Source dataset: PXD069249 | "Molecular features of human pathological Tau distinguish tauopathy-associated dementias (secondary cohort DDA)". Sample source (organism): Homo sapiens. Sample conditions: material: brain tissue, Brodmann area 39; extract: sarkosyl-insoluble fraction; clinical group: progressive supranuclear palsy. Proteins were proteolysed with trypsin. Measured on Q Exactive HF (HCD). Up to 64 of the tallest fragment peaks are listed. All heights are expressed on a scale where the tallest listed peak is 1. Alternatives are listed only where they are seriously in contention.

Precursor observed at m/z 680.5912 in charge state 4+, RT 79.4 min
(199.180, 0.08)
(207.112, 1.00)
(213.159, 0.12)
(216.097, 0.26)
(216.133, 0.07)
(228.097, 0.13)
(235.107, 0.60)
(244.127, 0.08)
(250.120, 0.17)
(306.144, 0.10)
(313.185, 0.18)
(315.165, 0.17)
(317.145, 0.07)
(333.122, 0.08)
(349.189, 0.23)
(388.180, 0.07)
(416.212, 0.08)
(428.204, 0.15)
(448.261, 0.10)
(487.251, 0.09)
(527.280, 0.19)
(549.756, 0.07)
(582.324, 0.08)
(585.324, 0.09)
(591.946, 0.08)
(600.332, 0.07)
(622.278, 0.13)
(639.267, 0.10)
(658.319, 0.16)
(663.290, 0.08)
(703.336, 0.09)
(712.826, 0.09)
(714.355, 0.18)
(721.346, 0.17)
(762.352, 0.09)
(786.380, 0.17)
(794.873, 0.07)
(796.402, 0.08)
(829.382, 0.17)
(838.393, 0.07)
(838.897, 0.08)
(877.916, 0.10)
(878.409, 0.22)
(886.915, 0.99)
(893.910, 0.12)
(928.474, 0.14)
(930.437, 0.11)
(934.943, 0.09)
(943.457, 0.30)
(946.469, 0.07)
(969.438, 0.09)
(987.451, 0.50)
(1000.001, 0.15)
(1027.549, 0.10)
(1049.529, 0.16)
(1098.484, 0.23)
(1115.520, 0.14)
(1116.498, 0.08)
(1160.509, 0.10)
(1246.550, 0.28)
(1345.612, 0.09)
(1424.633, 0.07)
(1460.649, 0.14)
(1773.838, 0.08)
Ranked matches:
- YAATSQVLLPSKDVMQGTDEHVVCK, probability 99%
PTMs: none | Formula: C117H191N31O39S2 | Precursor mass error: +0.0 ppm | Species: Homo sapiens | Residues whose order the peaks leave open: Y1-A2, T4-Q6, C24-K25
Fragment ions:
m/z 250.120: y2
m/z 349.189: y3
m/z 448.261: y4
m/z 585.324: y5
m/z 714.355: y6
m/z 829.382: y7
m/z 930.437: y8
m/z 987.451: y9
m/z 1115.520: y10
m/z 1246.550: y11
m/z 1345.612: y12
m/z 1460.649: y13
m/z 794.873: y14++
m/z 838.393: y15++
m/z 886.915: y16++
m/z 943.457: y17++
m/z 1000.001: y18++
m/z 1049.529: y19++
m/z 235.107: b2
m/z 306.144: b3
m/z 622.278: b6
m/z 721.346: b7
m/z 969.438: y9-H2O
m/z 1098.484: y10-NH3
m/z 877.916: y16-H2O++
m/z 878.409: y16-NH3++
m/z 934.943: y17-NH3++
m/z 703.336: b7-H2O
m/z 1027.549: b10-NH3
m/z 207.112: a2
m/z 213.159: internal VL
m/z 216.097: internal SQ
m/z 216.133: internal SK
m/z 244.127: internal KD
m/z 313.185: internal PSK
m/z 315.165: internal SQV
m/z 317.145: internal TSQ
m/z 388.180: internal ATSQ
m/z 416.212: internal TSQV
m/z 527.280: internal PSKDV
m/z 658.319: internal PSKDVM
m/z 838.897: y15++ iso1